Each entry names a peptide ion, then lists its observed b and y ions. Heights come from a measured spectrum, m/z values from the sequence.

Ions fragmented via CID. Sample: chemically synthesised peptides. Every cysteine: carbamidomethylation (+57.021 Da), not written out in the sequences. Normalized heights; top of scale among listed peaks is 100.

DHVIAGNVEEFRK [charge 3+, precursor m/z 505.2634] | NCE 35
147.113	1	y1
225.645	6	y3(2+)
253.093	57	b2
290.166	2	y4(2+)
297.156	2	b6(2+)
303.214	2	y2
352.162	35	b3
354.687	8	y5(2+)
403.711	2	b8(2+)
404.222	11	y6(2+)
450.282	13	y3
461.243	6	y7(2+)
465.246	9	b4
468.233	2	b9(2+)
489.754	14	y8(2+)
525.272	34	y9(2+)
536.283	7	b5
579.325	24	y4
581.814	99	y10(2+)
593.304	4	b6
631.349	100	y11(2+)
684.339	12	b12(2+)
699.878	2	y12(2+)
707.347	27	b7
708.367	39	y5
806.416	6	b8
807.436	6	y6
935.458	2	b9
978.500	2	y8
1049.537	4	y9

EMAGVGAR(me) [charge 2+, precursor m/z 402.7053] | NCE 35
189.135	10	y1
260.172	4	y2
261.090	5	b2
272.664	8	y6(2+)
317.193	100	y3
332.127	2	b3
338.184	1	y7(2+)
416.262	6	y4
473.283	11	y5
488.217	4	b5
544.320	16	y6
545.239	3	b6

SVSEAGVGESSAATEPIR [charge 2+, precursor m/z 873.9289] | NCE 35
288.203	3	y2
385.256	56	y3
403.182	1	b4
474.219	3	b5
514.298	36	y4
531.241	3	b6
608.812	1	y12(2+)
615.346	36	y5
630.309	15	b7
637.323	2	y13(2+)
672.841	7	y14(2+)
686.383	35	y6
687.331	15	b8
737.363	10	y15(2+)
757.420	23	y7
780.879	21	y16(2+)
816.373	14	b9
830.413	6	y17(2+)
844.452	27	y8
903.405	7	b10
931.484	36	y9
990.437	6	b11
1060.527	16	y10
1061.475	19	b12
1117.548	100	y11
1132.512	14	b13
1216.617	18	y12
1233.559	14	b14
1273.638	28	y13
1344.675	31	y14
1362.602	36	b15
1459.655	1	b16
1572.739	4	b17

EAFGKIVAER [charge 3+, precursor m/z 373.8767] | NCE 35
175.119	24	y1
188.103	13	y3(2+)
201.087	4	b2
237.637	23	y4(2+)
294.179	5	y5(2+)
304.162	13	y2
358.227	15	y6(2+)
375.199	29	y3
386.737	100	y7(2+)
460.272	37	y8(2+)
474.267	46	y4
587.351	2	y5

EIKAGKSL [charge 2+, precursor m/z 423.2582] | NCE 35
219.134	33	y2
357.711	17	b7(2+)
358.737	100	y7(2+)
475.287	33	y5
603.382	33	y6

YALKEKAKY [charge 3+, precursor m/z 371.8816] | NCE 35
182.081	2	y1
235.108	10	b2
255.158	1	y4(2+)
381.213	2	y3
383.727	6	y6(2+)
440.269	67	y7(2+)
466.782	7	b8(2+)
475.787	2	y8(2+)
476.287	100	b4
509.308	1	y4
638.351	4	y5

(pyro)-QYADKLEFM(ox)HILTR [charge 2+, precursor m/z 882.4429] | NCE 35
276.167	4	y2
346.140	3	b3
389.251	24	y3
461.167	5	b4
467.252	1	y7(2+)
502.335	16	y4
531.774	2	y8(2+)
588.316	6	y9(2+)
589.262	7	b5
631.779	1	b10(2+)
639.394	44	y5
652.363	100	y10(2+)
688.321	2	b11(2+)
702.346	42	b6
709.877	13	y11(2+)
745.395	10	y12(2+)
786.429	23	y6
795.387	2	b13(2+)
826.927	3	y13(2+)
831.388	24	b7
933.497	54	y7
978.457	7	b8
1062.540	79	y8
1125.492	2	b9
1175.624	52	y9
1262.551	8	b10
1303.719	2	y10
1375.635	16	b11
1488.719	5	b12
1489.783	5	y12
1589.767	5	b13

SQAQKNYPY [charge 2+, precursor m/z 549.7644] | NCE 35
182.081	1	y1
216.098	17	b2
279.134	89	y2
287.135	6	b3
406.701	2	y6(2+)
410.701	2	b7(2+)
415.194	6	b4
442.197	15	y3
459.227	20	b8(2+)
506.248	2	y8(2+)
657.331	6	b6
684.335	12	y5
812.394	11	y6
820.395	100	b7
883.431	37	y7

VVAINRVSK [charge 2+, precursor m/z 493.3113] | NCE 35
147.113	3	y1
199.144	23	b2
234.145	7	y2
270.181	15	b3
327.208	2	b6(2+)
333.213	3	y3
358.724	7	y6(2+)
376.742	2	b7(2+)
383.265	4	b4
394.243	95	y7(2+)
420.259	3	b8(2+)
443.777	44	y8(2+)
603.357	38	y5
653.409	7	b6
716.441	29	y6
752.478	17	b7
787.478	100	y7
839.510	21	b8
886.547	3	y8

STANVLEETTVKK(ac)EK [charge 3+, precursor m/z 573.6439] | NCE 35
189.087	5	b2
260.124	1	b3
374.167	2	b4
387.740	2	y6(2+)
438.263	4	y7(2+)
446.261	2	y3
473.235	6	b5
502.785	3	y8(2+)
567.306	96	y9(2+)
623.848	62	y10(2+)
673.424	10	y5
715.362	1	b7
722.388	2	b13(2+)
730.404	37	y12(2+)
765.922	100	y13(2+)
816.446	3	y14(2+)